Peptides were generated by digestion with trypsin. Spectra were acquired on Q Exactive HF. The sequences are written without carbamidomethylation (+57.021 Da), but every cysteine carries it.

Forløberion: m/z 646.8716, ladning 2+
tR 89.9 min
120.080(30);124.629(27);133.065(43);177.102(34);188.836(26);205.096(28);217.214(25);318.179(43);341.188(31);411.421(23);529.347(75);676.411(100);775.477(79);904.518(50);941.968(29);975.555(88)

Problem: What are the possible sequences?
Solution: {"GFLAEVFGILAR": 0.99}

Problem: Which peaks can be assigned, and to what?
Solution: immonium F 120.080 | a2 177.102 | b2 205.096 | b3 318.179 | y5 529.347 | y6 676.411 | y7 775.477 | y8 904.518 | y9 975.555